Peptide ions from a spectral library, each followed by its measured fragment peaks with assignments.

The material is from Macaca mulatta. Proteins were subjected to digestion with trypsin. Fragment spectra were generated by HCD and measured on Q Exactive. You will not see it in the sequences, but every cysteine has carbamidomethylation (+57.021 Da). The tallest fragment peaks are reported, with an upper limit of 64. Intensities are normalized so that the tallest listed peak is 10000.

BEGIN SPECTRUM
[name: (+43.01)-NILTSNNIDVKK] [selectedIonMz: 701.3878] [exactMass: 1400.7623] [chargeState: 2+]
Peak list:
101.071 (rel. 1464)
110.072 (rel. 1421)
115.051 (rel. 3335)
120.081 (rel. 4744)
129.102 (rel. 3335) <y1-H2O>
130.086 (rel. 1940) <y1-NH3>
136.076 (rel. 1405)
143.082 (rel. 489)
147.101 (rel. 1481)
147.113 (rel. 2024) <y1>
158.056 (rel. 9380) <b1>
159.091 (rel. 630)
173.129 (rel. 770)
175.120 (rel. 629)
185.092 (rel. 1990)
186.087 (rel. 474)
200.139 (rel. 1656) <int NI-CO>
215.139 (rel. 808) <int LT>
226.118 (rel. 2201)
228.134 (rel. 1351) <int NI>
243.145 (rel. 2771) <a2>
244.166 (rel. 633)
267.148 (rel. 462)
271.140 (rel. 10000) <b2>
272.171 (rel. 493)
275.207 (rel. 1665) <y2>
284.122 (rel. 523)
294.119 (rel. 479)
325.189 (rel. 488)
337.151 (rel. 1548)
339.200 (rel. 490)
374.276 (rel. 1381) <y3>
384.225 (rel. 1906) <b3>
458.215 (rel. 1885)
485.271 (rel. 570) <b4>
489.304 (rel. 618) <y4>
493.735 (rel. 5220)
499.215 (rel. 579)
513.228 (rel. 508)
528.786 (rel. 1487)
529.281 (rel. 479)
539.317 (rel. 706)
566.320 (rel. 1635) <y10²⁺>
566.834 (rel. 556)
583.271 (rel. 521)
622.861 (rel. 713) <y11²⁺>
657.340 (rel. 533)
675.302 (rel. 648)
676.327 (rel. 587)
693.386 (rel. 593)
706.888 (rel. 711)
707.385 (rel. 1786)
717.385 (rel. 765)
732.330 (rel. 4053)
820.463 (rel. 582)
820.967 (rel. 700)
830.477 (rel. 785) <y7>
917.507 (rel. 3484) <y8>
1001.541 (rel. 596)
1018.549 (rel. 5308) <y9>
1088.577 (rel. 520)
1114.570 (rel. 707)
1115.590 (rel. 616)
1131.629 (rel. 2239) <y10>
END SPECTRUM
Confidence: 0.90

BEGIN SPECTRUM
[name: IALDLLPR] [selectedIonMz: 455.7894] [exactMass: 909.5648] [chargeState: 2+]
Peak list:
115.086 (rel. 476)
120.081 (rel. 1472)
130.065 (rel. 482)
136.075 (rel. 721)
157.134 (rel. 9707) <a2>
175.119 (rel. 751) <y1>
185.129 (rel. 10000) <b2>
224.569 (rel. 397)
229.118 (rel. 1444) <int LD>
255.145 (rel. 1592) <y2-NH3>
272.172 (rel. 2598) <y2>
314.776 (rel. 403)
385.255 (rel. 1964) <y3>
413.240 (rel. 623) <b4>
498.338 (rel. 7764) <y4>
571.051 (rel. 422)
592.319 (rel. 411)
613.365 (rel. 7417) <y5>
616.364 (rel. 432)
659.967 (rel. 424)
726.452 (rel. 8394) <y6>
797.489 (rel. 6401) <y7>
861.436 (rel. 472)
END SPECTRUM
Confidence: 0.99

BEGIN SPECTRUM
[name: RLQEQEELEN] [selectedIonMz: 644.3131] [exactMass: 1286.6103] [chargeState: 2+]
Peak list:
101.071 (rel. 715) <immonium Q>
102.055 (rel. 3109) <immonium E>
120.081 (rel. 1425)
125.929 (rel. 569)
129.103 (rel. 4946)
130.086 (rel. 1407)
133.044 (rel. 1831)
133.061 (rel. 8435) <y1>
147.113 (rel. 3393)
157.109 (rel. 1125)
201.124 (rel. 1384)
204.087 (rel. 835)
215.139 (rel. 1470)
227.066 (rel. 3121)
233.528 (rel. 648)
243.134 (rel. 3265)
244.091 (rel. 6003) <y2-H2O>
262.105 (rel. 796) <y2>
270.196 (rel. 796) <b2>
289.133 (rel. 845)
307.143 (rel. 7778)
492.223 (rel. 3399)
499.713 (rel. 932)
582.070 (rel. 795)
605.309 (rel. 2440)
614.822 (rel. 770)
634.846 (rel. 1090)
635.336 (rel. 4957)
655.359 (rel. 1295) <b5>
682.386 (rel. 4589)
746.344 (rel. 925)
767.478 (rel. 2514)
784.393 (rel. 3520) <b6>
795.471 (rel. 4963)
852.492 (rel. 1070)
913.438 (rel. 10000) <b7>
952.559 (rel. 973)
953.569 (rel. 1284)
980.559 (rel. 4342)
981.548 (rel. 2324)
998.538 (rel. 906)
1026.514 (rel. 4637) <b8>
1045.893 (rel. 782)
1120.260 (rel. 901)
1127.567 (rel. 1190) <a9>
1155.566 (rel. 4368) <b9>
1158.602 (rel. 867)
END SPECTRUM
Confidence: 0.99

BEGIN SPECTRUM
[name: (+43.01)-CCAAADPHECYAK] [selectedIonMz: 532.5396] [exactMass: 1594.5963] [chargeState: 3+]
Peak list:
110.072 (rel. 565) <immonium H>
115.087 (rel. 989) <int AA-CO>
116.017 (rel. 923)
116.071 (rel. 2382)
127.087 (rel. 481)
129.102 (rel. 1609) <y1-H2O>
130.087 (rel. 991) <y1-NH3>
133.043 (rel. 7983) <immonium C(cam)>
136.076 (rel. 721) <immonium Y>
141.066 (rel. 745)
143.082 (rel. 3464) <int AA>
147.113 (rel. 2070) <y1>
155.081 (rel. 579)
159.022 (rel. 2224)
159.092 (rel. 1508)
161.092 (rel. 2129)
165.029 (rel. 638)
166.060 (rel. 530)
171.077 (rel. 501)
176.049 (rel. 5908) <a1>
178.065 (rel. 798)
182.056 (rel. 701)
189.087 (rel. 1527)
199.180 (rel. 685)
204.044 (rel. 5225) <b1>
204.080 (rel. 2668) <int CA-CO>
218.150 (rel. 800) <y2>
232.075 (rel. 2325) <int CA>
235.119 (rel. 1687) <int PH>
256.039 (rel. 1774)
258.110 (rel. 532) <int AAD>
273.065 (rel. 1748)
299.082 (rel. 831)
303.112 (rel. 2974) <int CAA>
303.212 (rel. 699)
321.069 (rel. 634)
327.076 (rel. 1129)
344.101 (rel. 840)
364.073 (rel. 927) <b2>
392.105 (rel. 630)
404.176 (rel. 3313) <y6²⁺>
409.171 (rel. 576)
418.712 (rel. 598)
452.702 (rel. 10000) <y7²⁺>
489.177 (rel. 654)
510.215 (rel. 548) <y8²⁺>
538.787 (rel. 851)
541.245 (rel. 1069) <y4>
545.733 (rel. 740) <y9²⁺>
581.255 (rel. 1702) <y10²⁺>
616.773 (rel. 938) <y11²⁺>
631.825 (rel. 627)
647.347 (rel. 1135)
670.287 (rel. 1765) <y5>
675.344 (rel. 540)
696.788 (rel. 551) <y12²⁺>
703.856 (rel. 1694)
758.278 (rel. 803)
775.409 (rel. 783)
807.342 (rel. 1360) <y6>
888.494 (rel. 545)
904.398 (rel. 4441) <y7>
1090.471 (rel. 581) <y9>
1161.503 (rel. 765) <y10>
END SPECTRUM
Confidence: 0.90

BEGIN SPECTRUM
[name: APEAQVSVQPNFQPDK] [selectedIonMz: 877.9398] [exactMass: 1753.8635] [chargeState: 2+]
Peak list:
120.081 (rel. 1068) <immonium F>
129.103 (rel. 1328) <y1-H2O>
141.102 (rel. 3557) <a2>
143.603 (rel. 788)
147.113 (rel. 1042) <y1>
169.097 (rel. 4604) <b2>
172.784 (rel. 970)
186.076 (rel. 1142)
204.087 (rel. 1735)
227.102 (rel. 1331) <int PE>
274.092 (rel. 1267)
298.140 (rel. 6206) <b3>
359.195 (rel. 7007) <y3>
360.193 (rel. 1061)
369.177 (rel. 1556) <b4>
386.199 (rel. 1136)
426.201 (rel. 2734)
457.780 (rel. 936)
487.234 (rel. 1875) <y8²⁺>
497.231 (rel. 5913) <b5>
551.271 (rel. 904)
596.303 (rel. 3628) <b6>
634.311 (rel. 966) <y5>
836.892 (rel. 1504)
845.412 (rel. 10000) <y7>
892.458 (rel. 991) <b9-H2O>
910.468 (rel. 1332) <b9>
911.449 (rel. 1083)
956.447 (rel. 3022) <y8-NH3>
957.431 (rel. 1251)
973.479 (rel. 1141) <y8>
1072.529 (rel. 1641) <y9>
1159.579 (rel. 9648) <y10>
1160.567 (rel. 3359)
1258.626 (rel. 4067) <y11>
1769.678 (rel. 1112)
END SPECTRUM
Confidence: 0.99